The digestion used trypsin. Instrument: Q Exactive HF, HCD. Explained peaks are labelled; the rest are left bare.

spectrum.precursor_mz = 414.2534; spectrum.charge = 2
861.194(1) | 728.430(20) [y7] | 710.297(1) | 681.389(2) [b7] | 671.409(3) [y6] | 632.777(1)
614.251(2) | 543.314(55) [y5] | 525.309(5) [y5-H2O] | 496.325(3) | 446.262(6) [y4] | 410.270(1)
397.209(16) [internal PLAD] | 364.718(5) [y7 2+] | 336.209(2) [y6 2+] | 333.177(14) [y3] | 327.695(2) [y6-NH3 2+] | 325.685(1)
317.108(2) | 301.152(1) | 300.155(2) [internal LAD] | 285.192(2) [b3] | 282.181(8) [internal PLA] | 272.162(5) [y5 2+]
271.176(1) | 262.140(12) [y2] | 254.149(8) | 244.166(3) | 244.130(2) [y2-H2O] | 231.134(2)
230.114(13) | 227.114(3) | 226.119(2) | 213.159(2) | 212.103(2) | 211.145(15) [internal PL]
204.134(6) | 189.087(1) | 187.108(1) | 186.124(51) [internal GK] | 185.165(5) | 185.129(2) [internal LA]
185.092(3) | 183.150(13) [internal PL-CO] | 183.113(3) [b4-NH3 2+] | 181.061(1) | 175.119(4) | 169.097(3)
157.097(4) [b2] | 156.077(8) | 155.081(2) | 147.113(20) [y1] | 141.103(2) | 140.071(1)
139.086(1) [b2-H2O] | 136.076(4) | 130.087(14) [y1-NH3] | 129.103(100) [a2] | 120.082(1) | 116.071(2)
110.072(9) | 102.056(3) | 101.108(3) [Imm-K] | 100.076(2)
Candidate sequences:
#1 VGKPLADK	high
Modified residues: none; Elemental formula: C37H66N10O11; Monoisotopic mass: 826.4913 Da; Bond coverage: 7 of 7; Precursor neutral mass: 826.492 Da; Residues the ladder does not order: none